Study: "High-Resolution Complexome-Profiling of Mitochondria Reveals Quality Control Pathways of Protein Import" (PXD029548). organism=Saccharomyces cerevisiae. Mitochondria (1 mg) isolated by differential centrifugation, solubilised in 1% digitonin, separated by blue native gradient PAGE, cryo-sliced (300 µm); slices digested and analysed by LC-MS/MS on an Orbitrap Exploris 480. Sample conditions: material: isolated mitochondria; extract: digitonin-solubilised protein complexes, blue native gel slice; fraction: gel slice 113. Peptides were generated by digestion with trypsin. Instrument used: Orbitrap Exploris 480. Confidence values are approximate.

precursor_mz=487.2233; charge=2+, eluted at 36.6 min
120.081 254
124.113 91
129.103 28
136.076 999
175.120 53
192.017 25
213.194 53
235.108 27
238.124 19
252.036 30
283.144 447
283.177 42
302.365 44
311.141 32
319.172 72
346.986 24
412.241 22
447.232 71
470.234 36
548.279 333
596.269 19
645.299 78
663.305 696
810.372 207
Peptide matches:
1. YFDTQSGR (prob. 99%)
Mods: none
Formula: C42H60N12O15
Calculated monoisotopic mass: 972.4301 Da
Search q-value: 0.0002
Protein match: Peroxisomal acyl-coenzyme A thioester hydrolase 1 (TES1, P41903)
Position in protein: 319-326
Organism: Saccharomyces cerevisiae
Observed mass: 972.432 Da
Explained peaks:
120.081 254 F immonium
124.113 91 none
129.103 28 none
136.076 999 Y immonium
175.120 53 y1+
192.017 25 none
213.194 53 none
235.108 27 none
238.124 19 none
252.036 30 none
283.144 447 a2+
283.177 42 none
302.365 44 none
311.141 32 b2+
319.172 72 y3+
346.986 24 none
412.241 22 none
447.232 71 y4+
470.234 36 none
548.279 333 y5+
596.269 19 none
645.299 78 y6-H2O+
663.305 696 y6+
810.372 207 y7+